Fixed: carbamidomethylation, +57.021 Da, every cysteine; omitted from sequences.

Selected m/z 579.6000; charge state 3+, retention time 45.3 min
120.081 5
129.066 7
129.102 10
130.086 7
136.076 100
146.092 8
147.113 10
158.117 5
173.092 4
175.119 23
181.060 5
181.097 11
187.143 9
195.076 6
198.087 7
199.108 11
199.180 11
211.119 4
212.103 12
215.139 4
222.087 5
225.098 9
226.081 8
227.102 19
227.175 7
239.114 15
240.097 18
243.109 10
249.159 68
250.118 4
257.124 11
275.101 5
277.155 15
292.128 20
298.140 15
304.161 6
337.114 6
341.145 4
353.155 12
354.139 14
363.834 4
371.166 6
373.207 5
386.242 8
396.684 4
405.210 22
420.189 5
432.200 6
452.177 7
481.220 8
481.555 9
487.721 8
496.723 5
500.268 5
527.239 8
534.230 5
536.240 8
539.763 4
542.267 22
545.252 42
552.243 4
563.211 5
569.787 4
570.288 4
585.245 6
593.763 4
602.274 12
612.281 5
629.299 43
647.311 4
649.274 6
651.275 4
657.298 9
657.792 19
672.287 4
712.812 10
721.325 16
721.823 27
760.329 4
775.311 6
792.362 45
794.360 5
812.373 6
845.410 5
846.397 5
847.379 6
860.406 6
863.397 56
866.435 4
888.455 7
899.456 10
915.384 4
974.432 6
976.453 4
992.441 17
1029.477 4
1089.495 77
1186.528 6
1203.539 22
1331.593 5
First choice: IYQQNPEAYSHTER as its M+1 isotope [60%]; else IYQ(deam)QNPEAYSHTER [20%]; else IYQQ(deam)NPEAYSHTER [5%]
Protein match: Xylulose kinase (XYLB, O75191)
Taxon: Homo sapiens
Matched peaks, taking the likeliest candidate: 136.076 is Y immonium | 1089.495 is y9 | 249.159 is a2 | 863.397 is y7 | 792.362 is y6 | 629.299 is y5 | 545.252 is y9 2+ | 721.823 is y12-NH3 2+ | 175.119 is y1 | 1203.539 is y10 | 405.210 is b3 | 542.267 is y4 | 292.128 is int(YQ) | 227.102 is int(PE) | 657.792 is b11-NH3 2+ | 992.441 is y8 | 721.325 is y12-H2O 2+ | 298.140 is int(PEA) | 277.155 is b2 | 239.114 is int(HT) | 212.103 is int(NP) | 602.274 is y10 2+ | 257.124 is int(QQ) | 199.108 is int(PE-CO) | 243.109 is int(QN) | 225.098 is int(SH) | 657.298 is b11-H2O 2+ | 536.240 is y9-H2O 2+ | 487.721 is y8-H2O 2+ | 432.200 is y7 2+ | 974.432 is y8-H2O | 304.161 is y2 | 371.166 is int(QQN) | 534.230 is int(YQQN) | 1331.593 is b11 | 420.189 is int(YQQ) | 496.723 is y8 2+ | 593.763 is y10-NH3 2+ | 396.684 is y6 2+ | 211.119 is int(HT-CO) | 341.145 is int(NPE) | 647.311 is b5

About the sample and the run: Sample source (organism): Homo sapiens. Experimental condition: run type: fraction series; strain: HEK293; material: cells; dose: 250 µg peptide; fraction: 04. Digestion protease: trypsin. Fragment ions were generated by HCD.